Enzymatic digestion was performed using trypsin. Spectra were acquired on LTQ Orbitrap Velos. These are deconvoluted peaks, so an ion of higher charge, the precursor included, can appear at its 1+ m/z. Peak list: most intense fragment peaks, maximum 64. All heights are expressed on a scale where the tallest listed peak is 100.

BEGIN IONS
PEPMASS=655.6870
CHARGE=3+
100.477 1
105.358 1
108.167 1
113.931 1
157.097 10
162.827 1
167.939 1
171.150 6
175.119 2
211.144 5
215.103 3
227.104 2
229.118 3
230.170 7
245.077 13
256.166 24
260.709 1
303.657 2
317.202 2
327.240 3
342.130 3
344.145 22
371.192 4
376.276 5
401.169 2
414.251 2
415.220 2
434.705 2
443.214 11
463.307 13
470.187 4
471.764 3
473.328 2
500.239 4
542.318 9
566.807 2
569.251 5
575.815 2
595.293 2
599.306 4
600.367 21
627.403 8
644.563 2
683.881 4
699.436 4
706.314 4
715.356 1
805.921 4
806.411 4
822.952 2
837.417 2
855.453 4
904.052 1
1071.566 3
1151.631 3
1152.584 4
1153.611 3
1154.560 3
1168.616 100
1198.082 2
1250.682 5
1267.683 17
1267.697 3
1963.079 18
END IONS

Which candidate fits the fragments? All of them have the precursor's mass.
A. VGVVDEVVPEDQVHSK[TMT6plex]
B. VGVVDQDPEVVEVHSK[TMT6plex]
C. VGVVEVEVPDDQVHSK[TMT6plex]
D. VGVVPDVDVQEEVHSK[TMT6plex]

Chosen: A (VGVVDEVVPEDQVHSK[TMT6plex]). Matches among the b and y ions: 15 for A, 8 for B, 10 for C and 8 for D.

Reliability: confident
Fragment annotation: 1168.616 y8 | 256.166 b3 | 344.145 internal VDE | 600.367 y3 | 1267.683 y9 | 463.307 y2 | 245.077 internal DE | 443.214 internal VVDE | 157.097 b2 | 230.170 whole tag | 376.276 y1 | 699.436 y4 | 470.187 internal PEDQ | 805.921 y12(2+) | 706.314 internal PEDQVH | 683.881 y10(2+) | 855.453 y13(2+) | 599.306 b6 | 371.192 internal GVVD | 471.764 y6(2+) | 215.103 internal VD | 342.130 internal PED | 229.118 internal EV | 1071.566 y7 | 414.251 y5(2+) | 227.104 internal PE